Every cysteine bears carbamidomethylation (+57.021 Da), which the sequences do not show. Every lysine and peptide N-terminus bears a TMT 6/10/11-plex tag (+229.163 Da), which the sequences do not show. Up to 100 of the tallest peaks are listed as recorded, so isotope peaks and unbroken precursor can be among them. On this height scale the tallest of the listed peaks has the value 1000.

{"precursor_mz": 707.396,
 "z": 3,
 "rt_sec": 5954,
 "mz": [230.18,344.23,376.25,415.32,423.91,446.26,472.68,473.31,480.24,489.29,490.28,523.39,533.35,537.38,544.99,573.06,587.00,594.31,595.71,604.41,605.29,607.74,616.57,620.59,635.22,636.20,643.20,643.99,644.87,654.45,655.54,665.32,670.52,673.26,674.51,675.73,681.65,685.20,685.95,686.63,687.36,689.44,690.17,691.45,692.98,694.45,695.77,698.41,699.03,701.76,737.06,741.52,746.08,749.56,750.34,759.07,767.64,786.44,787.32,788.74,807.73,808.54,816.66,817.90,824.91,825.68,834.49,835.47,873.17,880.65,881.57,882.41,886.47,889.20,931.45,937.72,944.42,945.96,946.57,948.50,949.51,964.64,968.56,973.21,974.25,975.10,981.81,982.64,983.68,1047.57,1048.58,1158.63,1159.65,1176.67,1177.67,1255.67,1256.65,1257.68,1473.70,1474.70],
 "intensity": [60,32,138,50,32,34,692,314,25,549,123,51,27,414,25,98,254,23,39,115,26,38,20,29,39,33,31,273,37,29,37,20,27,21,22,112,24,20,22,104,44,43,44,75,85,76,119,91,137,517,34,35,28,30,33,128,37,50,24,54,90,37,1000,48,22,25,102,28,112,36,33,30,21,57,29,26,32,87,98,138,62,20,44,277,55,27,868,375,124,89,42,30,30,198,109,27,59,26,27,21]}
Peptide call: NQKDEVNETDLK
Est. probability: 0.99
Matched intensity: 52%
Bonds covered: 9 of 11
From protein: Amino acid transporter heavy chain SLC3A2 (Slc3a2, Q794F9)
Residues: 160-171
Protein's organism: Rattus norvegicus
Precursor neutral mass: 2119.166 Da
Order not fixed by the main ion series: Q2-K3, E8-T9
Fragment assignments:
376.25  y1 +K
489.29  y2 +L
604.41  y3 +D
834.49  y5 +ET
948.50  y6 +N
1047.57  y7 +V
1176.67  y8 +E
344.23  b1 +N
415.32  b3++ +QK
472.68  b4++ +D
537.38  b5++ +E
587.00  b6++ +V
643.99  b7++ +N
759.07  b9++ +ET
816.66  b10++ +D
873.17  b11++ +L
1158.63  y8-H2O
807.73  b10-H2O++ or b10-NH3++
701.76  precursor-H2O+++
490.28  y2 iso1
605.29  y3 iso1
835.47  y5 iso1
949.51  y6 iso1
1048.58  y7 iso1
1177.67  y8 iso1

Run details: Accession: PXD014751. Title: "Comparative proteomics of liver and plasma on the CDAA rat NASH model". The sample is from Rattus norvegicus. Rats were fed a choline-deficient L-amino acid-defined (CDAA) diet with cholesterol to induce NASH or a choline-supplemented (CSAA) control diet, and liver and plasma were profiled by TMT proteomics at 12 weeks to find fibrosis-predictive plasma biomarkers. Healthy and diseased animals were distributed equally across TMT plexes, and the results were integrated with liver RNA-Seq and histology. Sample details: strain: Han Wistar (RjHan:WI); time: 12 weeks on diet; diet: CDAA and CSAA animals mixed in one TMT plex. Proteins were digested with trypsin. Recorded with CID fragmentation (instrument: Orbitrap Fusion Lumos). Expect fragment mass errors of up to 0.5 m/z.